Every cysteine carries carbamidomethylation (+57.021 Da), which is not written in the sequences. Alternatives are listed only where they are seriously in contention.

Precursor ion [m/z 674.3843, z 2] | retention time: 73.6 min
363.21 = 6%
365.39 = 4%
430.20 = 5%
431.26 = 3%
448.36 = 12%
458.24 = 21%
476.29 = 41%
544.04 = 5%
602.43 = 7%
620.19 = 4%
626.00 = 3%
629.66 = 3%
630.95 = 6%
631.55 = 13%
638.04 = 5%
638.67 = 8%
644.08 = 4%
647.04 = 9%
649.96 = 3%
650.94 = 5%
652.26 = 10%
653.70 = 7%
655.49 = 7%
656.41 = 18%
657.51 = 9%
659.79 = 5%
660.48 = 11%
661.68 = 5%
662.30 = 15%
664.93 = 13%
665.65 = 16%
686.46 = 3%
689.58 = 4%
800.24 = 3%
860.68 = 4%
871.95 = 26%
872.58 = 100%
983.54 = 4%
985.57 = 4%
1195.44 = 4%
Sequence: FGSAIPIPSLPDK[+6.0201] (85%); something else (15%)
Modifications: a heavy SILAC label on K13
Calculated monoisotopic mass: 1346.7541 Da
Mass error: -0.1 ppm
Backbone bonds with an ion: 4 of 12
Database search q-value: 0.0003
Source protein: Sorting nexin-9 (Snx9, Q91VH2)
Residues: 301-313
Residues whose order the peaks leave open: F1-A4, P6-I7, P8-L10, P11-K13
Ion assignments:
mz,ion
365.39,y_3
662.30,y_6
872.58,y_8
985.57,y_9
363.21,b_4
476.29,b_5
686.46,b_7
983.54,b_10
458.24,b_5-18
448.36,a_5
665.65,prec-18^2

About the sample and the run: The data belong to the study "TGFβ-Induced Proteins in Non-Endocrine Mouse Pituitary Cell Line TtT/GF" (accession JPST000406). The biological source of the sample is Mus musculus. Recorded for this sample: strain: TtT/GF; material: cultured cells; silac mix: vehicle (light) and SB431542 TGFβ receptor I inhibitor (heavy); fraction: fraction 9. enzyme=trypsin. Which instrument? LTQ Orbitrap. Low-resolution MS/MS; allow 0.5 m/z on fragment masses.